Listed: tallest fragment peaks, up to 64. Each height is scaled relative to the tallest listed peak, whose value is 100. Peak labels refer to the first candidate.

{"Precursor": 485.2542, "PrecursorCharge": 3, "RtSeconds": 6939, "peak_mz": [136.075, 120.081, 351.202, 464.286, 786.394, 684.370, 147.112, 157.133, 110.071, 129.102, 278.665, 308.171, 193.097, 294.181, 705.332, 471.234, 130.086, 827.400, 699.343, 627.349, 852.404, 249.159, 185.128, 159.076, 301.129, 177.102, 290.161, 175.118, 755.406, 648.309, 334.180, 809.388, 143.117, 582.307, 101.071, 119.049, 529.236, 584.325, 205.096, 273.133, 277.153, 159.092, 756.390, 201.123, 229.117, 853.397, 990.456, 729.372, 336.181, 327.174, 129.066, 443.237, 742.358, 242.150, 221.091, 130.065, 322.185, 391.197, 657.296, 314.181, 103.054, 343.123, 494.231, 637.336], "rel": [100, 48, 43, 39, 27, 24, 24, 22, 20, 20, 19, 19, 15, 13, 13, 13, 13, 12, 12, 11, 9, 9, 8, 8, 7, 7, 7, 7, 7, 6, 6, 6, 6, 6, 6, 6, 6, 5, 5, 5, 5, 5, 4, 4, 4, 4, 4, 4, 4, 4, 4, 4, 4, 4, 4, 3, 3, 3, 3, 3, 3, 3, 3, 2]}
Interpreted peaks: internal AG-CO at 101.071, imm(H) at 110.071, imm(F) at 120.081, internal AG at 129.066, y1-H2O at 129.102, y1-NH3 at 130.086, imm(Y) at 136.075, a2 at 143.117, y1 at 147.112, internal GF-CO at 177.102, internal GY-CO at 193.097, internal ID-CO at 201.123, internal GF at 205.096, internal GY at 221.091, internal ID at 229.117, internal HY-CO at 273.133, y2-NH3 at 277.153, b3-H2O at 290.161, y2 at 294.181, internal HY at 301.129, b3 at 308.171, y5 2+ at 314.181, y3 at 351.202, internal GYLG at 391.197, a4 at 443.237, y4 at 464.286, b4 at 471.234, internal HYID at 529.236, y5 at 627.349, y6 at 684.370, b6 at 699.343, y7 at 755.406, b8-H2O at 809.388, b8 at 827.400
Candidate: GIHYIDAGYLGFK (prob. 0.99)
Modified residues: none | Chemical formula: C70H100N16O18 | Calculated monoisotopic mass: 1452.7402 Da | Matched intensity: 72% | Source protein: General transcription factor 3C polypeptide 2 (GTF3C2, Q8WUA4) | Residues: 685-697 | Stretches of unproven order: G1-H3, I5-D6

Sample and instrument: The material is from Homo sapiens. The sample: strain: K562; treatment: none (nuclear proteome); extract: nuclear extract, FASP digest; method: label-free, SAX fractionation; fraction: SAX pH 5. MS/MS fragmentation: HCD.